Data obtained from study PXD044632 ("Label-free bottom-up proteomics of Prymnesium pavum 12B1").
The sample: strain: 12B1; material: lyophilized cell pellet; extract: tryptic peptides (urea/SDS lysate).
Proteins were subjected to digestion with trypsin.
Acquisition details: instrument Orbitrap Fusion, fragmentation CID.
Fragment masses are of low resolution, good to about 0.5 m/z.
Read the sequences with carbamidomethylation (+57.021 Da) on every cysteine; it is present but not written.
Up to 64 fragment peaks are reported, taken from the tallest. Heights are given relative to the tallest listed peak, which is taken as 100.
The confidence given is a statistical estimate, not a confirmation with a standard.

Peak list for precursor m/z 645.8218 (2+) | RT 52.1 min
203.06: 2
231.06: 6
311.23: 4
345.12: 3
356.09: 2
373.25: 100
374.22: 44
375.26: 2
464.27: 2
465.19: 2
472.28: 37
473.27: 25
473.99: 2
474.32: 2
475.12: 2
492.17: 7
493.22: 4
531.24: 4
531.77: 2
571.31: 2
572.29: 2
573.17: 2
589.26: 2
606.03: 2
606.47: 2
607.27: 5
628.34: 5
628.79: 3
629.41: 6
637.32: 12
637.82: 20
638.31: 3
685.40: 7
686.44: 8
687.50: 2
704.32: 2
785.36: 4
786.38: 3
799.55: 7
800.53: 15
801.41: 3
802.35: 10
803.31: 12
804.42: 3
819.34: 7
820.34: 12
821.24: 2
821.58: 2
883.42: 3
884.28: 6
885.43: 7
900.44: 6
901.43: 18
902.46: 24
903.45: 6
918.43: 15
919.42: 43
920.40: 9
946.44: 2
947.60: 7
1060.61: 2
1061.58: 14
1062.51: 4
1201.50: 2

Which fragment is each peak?
373.25 -> y(3), 472.28 -> y(4), 571.31 -> y(5), 628.34 -> y(6), 685.40 -> y(7), 799.55 -> y(8), 231.06 -> b(2), 345.12 -> b(3), 492.17 -> b(4), 819.34 -> b(8), 918.43 -> b(9), 589.26 -> b(5)-NH3, 802.35 -> b(8)-NH3, 900.44 -> b(9)-H2O, 901.43 -> b(9)-NH3, 203.06 -> a(2), 464.27 -> a(4)

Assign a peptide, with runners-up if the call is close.
1) TENFNGGVVPTR [99%]

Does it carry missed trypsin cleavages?
No missed cleavages.

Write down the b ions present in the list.
b2, b3, b4, b8 and b9.

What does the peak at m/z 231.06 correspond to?
Ion b(2) is the peak at m/z 231.06: the first 2 residues (TE), charge 1+.

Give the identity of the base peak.
The ion at m/z 373.25 is y(3), corresponding to the last 3 residues (PTR), charge 1+.